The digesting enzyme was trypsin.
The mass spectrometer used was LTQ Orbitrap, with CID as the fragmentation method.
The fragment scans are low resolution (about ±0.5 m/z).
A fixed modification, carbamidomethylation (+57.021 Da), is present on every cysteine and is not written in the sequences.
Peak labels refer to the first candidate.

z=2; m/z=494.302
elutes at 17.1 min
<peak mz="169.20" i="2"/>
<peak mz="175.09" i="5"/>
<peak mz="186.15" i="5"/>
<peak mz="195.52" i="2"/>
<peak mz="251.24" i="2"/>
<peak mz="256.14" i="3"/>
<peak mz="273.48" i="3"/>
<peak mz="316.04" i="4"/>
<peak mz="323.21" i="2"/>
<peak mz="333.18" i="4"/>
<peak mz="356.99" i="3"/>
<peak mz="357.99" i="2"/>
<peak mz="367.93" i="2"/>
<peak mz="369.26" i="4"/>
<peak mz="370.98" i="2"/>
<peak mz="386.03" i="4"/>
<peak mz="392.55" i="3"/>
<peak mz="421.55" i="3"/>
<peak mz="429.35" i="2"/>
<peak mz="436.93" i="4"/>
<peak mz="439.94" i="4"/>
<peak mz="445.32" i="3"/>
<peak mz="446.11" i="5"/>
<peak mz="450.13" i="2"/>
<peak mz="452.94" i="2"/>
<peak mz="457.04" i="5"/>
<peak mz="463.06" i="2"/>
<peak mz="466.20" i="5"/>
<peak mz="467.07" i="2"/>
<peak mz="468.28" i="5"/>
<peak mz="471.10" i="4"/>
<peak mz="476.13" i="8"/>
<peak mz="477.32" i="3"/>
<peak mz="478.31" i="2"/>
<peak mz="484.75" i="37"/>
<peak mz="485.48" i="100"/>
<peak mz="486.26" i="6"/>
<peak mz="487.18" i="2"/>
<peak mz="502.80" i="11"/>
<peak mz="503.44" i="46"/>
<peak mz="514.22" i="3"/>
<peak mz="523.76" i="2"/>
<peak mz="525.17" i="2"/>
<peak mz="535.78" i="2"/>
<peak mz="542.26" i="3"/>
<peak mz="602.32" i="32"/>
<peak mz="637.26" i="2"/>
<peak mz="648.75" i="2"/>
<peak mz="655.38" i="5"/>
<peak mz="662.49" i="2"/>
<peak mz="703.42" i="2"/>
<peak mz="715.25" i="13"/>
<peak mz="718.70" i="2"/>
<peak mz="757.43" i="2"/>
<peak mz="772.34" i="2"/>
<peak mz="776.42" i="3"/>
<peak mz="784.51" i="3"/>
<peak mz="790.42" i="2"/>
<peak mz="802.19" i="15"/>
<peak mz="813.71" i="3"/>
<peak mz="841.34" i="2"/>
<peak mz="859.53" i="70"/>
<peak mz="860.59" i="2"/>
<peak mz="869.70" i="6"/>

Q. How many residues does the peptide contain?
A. Residues: 10.

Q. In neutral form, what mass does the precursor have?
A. Neutral mass: 986.589 Da; formula: (m/z − 1.00728) × 2.

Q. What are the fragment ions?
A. y1 = 175.09, y3 = 333.18, y4 = 446.11, y5 = 503.44, y6 = 602.32, y7 = 715.25, y8 = 802.19, y9 = 859.53, b2 = 186.15, b6 = 542.26, b7 = 655.38, y8-H2O = 784.51, b2-NH3 = 169.20, b3-NH3 = 256.14, b4-NH3 = 369.26, b5-NH3 = 468.28, p-H2O²⁺ = 485.48, y9 iso1 = 860.59

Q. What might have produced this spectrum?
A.
1. KGSLVGITGR [firm]